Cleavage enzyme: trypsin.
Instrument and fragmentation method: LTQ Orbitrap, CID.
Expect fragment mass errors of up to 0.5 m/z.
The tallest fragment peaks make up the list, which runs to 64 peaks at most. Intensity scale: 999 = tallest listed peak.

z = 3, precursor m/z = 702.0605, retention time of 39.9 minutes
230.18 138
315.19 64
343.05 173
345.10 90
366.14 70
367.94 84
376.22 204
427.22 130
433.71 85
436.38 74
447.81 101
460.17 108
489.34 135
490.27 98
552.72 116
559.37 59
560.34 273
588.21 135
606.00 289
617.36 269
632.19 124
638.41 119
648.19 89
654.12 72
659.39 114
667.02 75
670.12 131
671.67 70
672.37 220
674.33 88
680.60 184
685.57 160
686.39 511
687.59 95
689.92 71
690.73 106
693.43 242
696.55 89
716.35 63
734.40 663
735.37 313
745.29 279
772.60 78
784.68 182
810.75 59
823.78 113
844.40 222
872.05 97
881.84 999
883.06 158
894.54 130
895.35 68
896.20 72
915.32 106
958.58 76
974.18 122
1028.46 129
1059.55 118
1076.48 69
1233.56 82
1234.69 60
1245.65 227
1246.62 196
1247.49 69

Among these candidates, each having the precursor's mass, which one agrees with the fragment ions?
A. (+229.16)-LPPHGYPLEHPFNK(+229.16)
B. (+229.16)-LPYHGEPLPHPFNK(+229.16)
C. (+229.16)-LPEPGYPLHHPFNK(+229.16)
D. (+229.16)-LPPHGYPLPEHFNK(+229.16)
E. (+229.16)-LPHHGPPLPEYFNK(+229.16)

A: (+229.16)-LPPHGYPLEHPFNK(+229.16).

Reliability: 99%
Marked peaks: 315.19: a1, 343.05: b1, 367.94: y4++, 376.22: y1, 436.38: y5++, 447.81: b6++, 552.72: b8++, 588.21: y13+++, 606.00: y8++, 617.36: b9++, 674.33: b4, 734.40: y4, 735.37: y4 M+1, 784.68: y11++, 881.84: y13++, 894.54: b6, 895.35: b6 M+1, 1233.56: b9, 1234.69: b9 M+1